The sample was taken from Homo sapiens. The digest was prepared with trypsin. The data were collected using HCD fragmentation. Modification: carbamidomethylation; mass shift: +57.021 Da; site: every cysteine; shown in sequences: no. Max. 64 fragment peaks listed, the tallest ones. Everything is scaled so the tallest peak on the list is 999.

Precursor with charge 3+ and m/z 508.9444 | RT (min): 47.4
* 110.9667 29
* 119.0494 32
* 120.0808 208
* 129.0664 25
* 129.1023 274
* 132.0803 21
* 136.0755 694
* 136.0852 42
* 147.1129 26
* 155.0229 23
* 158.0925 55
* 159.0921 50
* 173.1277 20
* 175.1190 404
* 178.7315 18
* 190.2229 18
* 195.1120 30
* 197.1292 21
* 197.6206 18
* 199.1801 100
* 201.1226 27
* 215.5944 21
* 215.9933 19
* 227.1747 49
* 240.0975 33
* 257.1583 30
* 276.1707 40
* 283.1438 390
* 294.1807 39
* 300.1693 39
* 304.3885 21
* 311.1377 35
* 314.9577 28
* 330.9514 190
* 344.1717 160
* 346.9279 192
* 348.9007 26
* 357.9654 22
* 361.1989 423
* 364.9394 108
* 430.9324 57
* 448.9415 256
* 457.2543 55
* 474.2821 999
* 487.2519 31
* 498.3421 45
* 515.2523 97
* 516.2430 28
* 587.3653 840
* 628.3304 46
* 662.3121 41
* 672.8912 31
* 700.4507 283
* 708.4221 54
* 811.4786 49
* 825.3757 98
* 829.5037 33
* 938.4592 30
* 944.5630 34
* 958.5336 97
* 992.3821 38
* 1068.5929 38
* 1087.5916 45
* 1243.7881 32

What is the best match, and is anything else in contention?
YFKQQ(+0.98)EIILWR
Certainty: 0.90
Alternatives: YFKQ(+0.98)QEIILWR, probability 0.05
The doubt is over which residue is modified.

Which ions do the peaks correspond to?
120.08 = imm. F | 136.08 = imm. Y | 158.09 = y1-17 | 159.09 = imm. W | 175.12 = y1 | 199.18 = internal-II-28 | 227.17 = internal-II | 257.16 = internal-KQ | 276.17 = internal-FK | 283.14 = a2 | 300.17 = internal-LW | 311.14 = b2 | 344.17 = y2-17 | 361.20 = y2 | 457.25 = y3-17 | 474.28 = y3 | 587.37 = y4 | 700.45 = y5 | 811.48 = y6-18 | 825.38 = b6 | 938.46 = b7 | 958.53 = y7 | 1068.59 = y8-18

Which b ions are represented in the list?
b2, b6 and b7.

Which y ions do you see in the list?
y1, y2, y3, y4, y5 and y7.

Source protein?
Vacuolar protein sorting-associated protein 26A (VPS26A, O75436), residues 286 to 296.